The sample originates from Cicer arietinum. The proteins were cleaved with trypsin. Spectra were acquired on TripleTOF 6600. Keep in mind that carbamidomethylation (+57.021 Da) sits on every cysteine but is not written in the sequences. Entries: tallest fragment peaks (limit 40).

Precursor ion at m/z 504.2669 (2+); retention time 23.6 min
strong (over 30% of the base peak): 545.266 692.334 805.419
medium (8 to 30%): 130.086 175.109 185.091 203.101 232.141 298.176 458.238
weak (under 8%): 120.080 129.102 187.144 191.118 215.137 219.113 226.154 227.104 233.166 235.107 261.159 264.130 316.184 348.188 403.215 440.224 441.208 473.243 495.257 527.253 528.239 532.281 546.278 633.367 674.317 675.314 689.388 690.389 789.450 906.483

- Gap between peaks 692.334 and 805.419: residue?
  Between the peaks lies a gap of 113.085, matching leucine or isoleucine (L/I), for which the residue mass is 113.084.

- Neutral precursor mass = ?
  A neutral mass of 1006.519 Da follows from (m/z − 1.00728) × 2.

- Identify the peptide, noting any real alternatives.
  #1 TTISSEEIK (confident)

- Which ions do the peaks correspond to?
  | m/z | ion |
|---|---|
| 692.334 | y(6)+ |
| 805.419 | y(7)+ |
| 298.176 | b(3)-H2O+ |
| 175.109 | a(2)+ |
| 203.101 | b(2)+ |
| 130.086 | y(1)-NH3+ |
| 185.091 | b(2)-H2O+ |
| 316.184 | b(3)+ |
| 187.144 | int TI-CO |
| 403.215 | b(4)+ |
| 675.314 | y(6)-NH3+ |
| 495.257 | prec-H2O++ |
| 674.317 | y(6)-H2O+ |
| 215.137 | int TI |
| 906.483 | y(8)+ |
| 129.102 | y(1)-H2O+ |